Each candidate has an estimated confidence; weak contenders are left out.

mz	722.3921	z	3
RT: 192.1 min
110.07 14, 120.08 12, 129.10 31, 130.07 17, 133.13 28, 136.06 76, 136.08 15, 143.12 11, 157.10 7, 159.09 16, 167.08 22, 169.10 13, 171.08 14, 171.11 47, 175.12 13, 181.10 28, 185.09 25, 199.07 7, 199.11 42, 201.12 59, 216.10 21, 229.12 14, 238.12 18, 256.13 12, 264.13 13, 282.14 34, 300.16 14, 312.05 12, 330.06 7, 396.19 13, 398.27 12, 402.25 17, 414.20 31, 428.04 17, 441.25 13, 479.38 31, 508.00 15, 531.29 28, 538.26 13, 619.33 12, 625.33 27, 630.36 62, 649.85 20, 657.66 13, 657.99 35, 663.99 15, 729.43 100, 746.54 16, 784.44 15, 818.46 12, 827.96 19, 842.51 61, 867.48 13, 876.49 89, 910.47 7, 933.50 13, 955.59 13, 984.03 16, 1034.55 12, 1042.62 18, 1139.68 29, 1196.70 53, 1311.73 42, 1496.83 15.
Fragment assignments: y1 +R = 175.12; y3 +QV = 402.25; y4 +E = 531.29; y5 +V = 630.36; y6 +V = 729.43; y7 +L = 842.51; y8 +L = 955.59; y9 +S = 1042.62; y10 +P = 1139.68; y11 +G = 1196.70; y12 +D = 1311.73; y14 +GK = 1496.83; y15++ +A = 784.44; y16++ +S = 827.96; y17++ +P = 876.49; y18++ +N = 933.50; y19++ +T = 984.03; y20++ +T = 1034.55; b2 +PT = 199.11; b3 +T = 300.16; b4 +N = 414.20; y17-H2O++ = 867.48; b2-H2O = 181.10; b3-H2O = 282.14; b4-H2O = 396.19; a2 = 171.11; int PS-CO = 157.10; int PS-H2O = 167.08; int PS = 185.09; int SL = 201.12; int TN = 216.10; int VE = 229.12; int PSA-H2O = 238.12; int PSA = 256.13; int PSAGK = 441.25
Interpretation: PTTNPSAGKDGPSLLVVEQVR
Conf.: 99%
Elemental formula: C93H157N27O32
Matched intensity: 66%
Taxon: Homo sapiens
Observed mass: 2164.154 Da

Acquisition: Source organism: Homo sapiens. Recorded for this sample: strain: HCT116; material: cells; medium: SILAC RPMI 1640 with dialysed fetal bovine serum; extract: TiO2 phosphopeptide enrichment; method: triple SILAC, Q Exactive DDA Top10 phosphoproteome. Fragmentation used: HCD.